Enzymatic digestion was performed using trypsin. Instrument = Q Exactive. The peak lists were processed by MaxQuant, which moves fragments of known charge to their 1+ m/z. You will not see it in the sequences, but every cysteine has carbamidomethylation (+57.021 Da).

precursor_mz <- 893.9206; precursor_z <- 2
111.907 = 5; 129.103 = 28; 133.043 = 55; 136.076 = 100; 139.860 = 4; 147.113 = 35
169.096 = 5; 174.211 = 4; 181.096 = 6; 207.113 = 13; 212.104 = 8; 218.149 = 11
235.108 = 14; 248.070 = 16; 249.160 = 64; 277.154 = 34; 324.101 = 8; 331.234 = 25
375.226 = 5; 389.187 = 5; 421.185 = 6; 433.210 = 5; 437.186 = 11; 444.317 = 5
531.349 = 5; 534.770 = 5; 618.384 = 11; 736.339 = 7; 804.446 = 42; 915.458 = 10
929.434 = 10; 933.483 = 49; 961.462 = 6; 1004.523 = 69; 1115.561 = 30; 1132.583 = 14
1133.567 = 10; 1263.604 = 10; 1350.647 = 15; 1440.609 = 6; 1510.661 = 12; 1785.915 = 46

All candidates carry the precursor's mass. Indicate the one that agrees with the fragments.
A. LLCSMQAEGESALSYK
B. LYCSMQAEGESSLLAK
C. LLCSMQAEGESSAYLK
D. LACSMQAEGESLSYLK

B

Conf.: confident, 99%
Annotated peaks:
- 129.103: y1-H2O
- 133.043: Imm-C(cam)
- 136.076: Imm-Y
- 147.113: y1
- 218.149: y2
- 248.070: int. CS
- 249.160: a2
- 277.154: b2
- 324.101: int. YC
- 331.234: y3
- 437.186: b3
- 444.317: y4
- 531.349: y5
- 618.384: y6
- 804.446: y8
- 933.483: y9
- 1004.523: y10
- 1115.561: y11-NH3
- 1132.583: y11
- 1350.647: y13